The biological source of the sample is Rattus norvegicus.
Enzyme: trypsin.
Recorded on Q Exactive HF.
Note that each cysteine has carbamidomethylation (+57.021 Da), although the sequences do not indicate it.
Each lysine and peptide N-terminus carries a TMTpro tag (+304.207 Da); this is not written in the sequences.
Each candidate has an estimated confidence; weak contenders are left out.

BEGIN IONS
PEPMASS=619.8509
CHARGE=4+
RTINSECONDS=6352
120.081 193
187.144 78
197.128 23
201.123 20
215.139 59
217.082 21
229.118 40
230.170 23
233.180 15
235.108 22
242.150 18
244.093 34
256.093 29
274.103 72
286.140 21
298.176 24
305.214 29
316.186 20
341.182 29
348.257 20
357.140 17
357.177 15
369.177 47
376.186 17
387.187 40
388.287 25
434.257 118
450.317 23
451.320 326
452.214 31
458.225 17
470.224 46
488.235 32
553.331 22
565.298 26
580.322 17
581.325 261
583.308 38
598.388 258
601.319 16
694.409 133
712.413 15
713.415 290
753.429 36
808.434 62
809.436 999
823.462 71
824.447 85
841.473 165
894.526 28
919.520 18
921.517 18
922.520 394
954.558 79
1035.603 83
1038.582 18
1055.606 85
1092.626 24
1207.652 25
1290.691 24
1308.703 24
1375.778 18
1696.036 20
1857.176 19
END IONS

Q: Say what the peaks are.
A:
y1	451.320
y2	598.388
y3	713.415
y4	841.473
y5	954.558
y6	1055.606
b1	434.257
b2	581.325
b3	694.409
b4	809.436
b5	922.520
b6	1035.603
b7	1092.626
b8	1207.652
b9	1308.703
y4-H2O	823.462
y4-NH3	824.447
y6-NH3	1038.582
b9-H2O	1290.691
a2	553.331
a5	894.526
internal-TI-CO	187.144
internal-TI-H2O	197.128
internal-LD-CO	201.123
internal-TI	215.139
internal-DT	217.082
internal-LD	229.118
internal-LQ	242.150
internal-QD	244.093
internal-GDT-H2O	256.093
internal-GDT	274.103
internal-LGD	286.140
internal-TIT-H2O	298.176
internal-TIT	316.186
internal-LQD	357.177
internal-FLD	376.186
internal-LGDT	387.187
internal-TLQD	458.225
imm(F)	120.081
tag ion	305.214

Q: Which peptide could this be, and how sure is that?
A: EFLDLLGDTITLQDFK [0.99]

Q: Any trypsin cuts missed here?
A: Zero.

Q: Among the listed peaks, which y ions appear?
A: y1, y2, y3, y4, y5 and y6.